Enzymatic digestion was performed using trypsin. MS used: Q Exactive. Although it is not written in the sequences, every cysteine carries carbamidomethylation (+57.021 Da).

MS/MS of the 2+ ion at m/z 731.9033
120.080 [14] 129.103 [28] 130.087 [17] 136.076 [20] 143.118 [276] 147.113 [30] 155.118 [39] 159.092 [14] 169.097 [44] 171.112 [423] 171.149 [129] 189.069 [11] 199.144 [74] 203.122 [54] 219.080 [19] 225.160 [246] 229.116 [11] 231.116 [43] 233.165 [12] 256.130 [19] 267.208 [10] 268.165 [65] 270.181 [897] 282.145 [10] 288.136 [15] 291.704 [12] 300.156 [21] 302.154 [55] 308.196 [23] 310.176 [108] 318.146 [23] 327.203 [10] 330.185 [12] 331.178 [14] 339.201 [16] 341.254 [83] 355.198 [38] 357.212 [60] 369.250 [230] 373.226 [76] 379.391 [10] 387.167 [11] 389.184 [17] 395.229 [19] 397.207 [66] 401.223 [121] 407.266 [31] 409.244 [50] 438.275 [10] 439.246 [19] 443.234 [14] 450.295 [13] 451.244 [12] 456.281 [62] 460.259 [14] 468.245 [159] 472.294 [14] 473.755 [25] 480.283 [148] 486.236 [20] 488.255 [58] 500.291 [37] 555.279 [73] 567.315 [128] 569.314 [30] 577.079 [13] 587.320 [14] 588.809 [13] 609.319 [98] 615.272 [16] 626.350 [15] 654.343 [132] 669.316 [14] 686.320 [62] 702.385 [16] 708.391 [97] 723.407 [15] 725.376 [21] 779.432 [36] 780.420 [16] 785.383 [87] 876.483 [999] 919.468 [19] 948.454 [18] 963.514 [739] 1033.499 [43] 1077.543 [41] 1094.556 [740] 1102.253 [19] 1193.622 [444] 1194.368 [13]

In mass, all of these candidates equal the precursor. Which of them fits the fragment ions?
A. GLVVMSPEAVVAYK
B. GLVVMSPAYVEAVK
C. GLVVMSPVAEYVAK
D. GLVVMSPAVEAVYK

Answer D: GLVVMSPAVEAVYK.

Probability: 99%
Annotated peaks: 147.113 (y1), 310.176 (y2), 409.244 (y3), 480.283 (y4), 609.319 (y5), 708.391 (y6), 779.432 (y7), 876.483 (y8), 963.514 (y9), 1094.556 (y10), 1193.622 (y11), 171.112 (b2), 270.181 (b3), 369.250 (b4), 500.291 (b5), 587.320 (b6), 129.103 (y1-H2O), 130.087 (y1-NH3), 569.314 (b6-H2O), 143.118 (a2), 341.254 (a4), 472.294 (a5), 169.097 (int. PA), 171.149 (int. VV-CO), 199.144 (int. VV), 203.122 (int. VM-CO), 219.080 (int. MS), 229.116 (int. VE), 231.116 (int. VM), 256.130 (int. SPA), 268.165 (int. PAV), 282.145 (int. AVE-H2O), 300.156 (int. AVE), 318.146 (int. VMS), 330.185 (int. VVM), 355.198 (int. SPAV), 387.167 (int. MSPA), 397.207 (int. PAVE), 468.245 (int. PAVEA), 567.315 (int. PAVEAV), 136.076 (Imm-Y)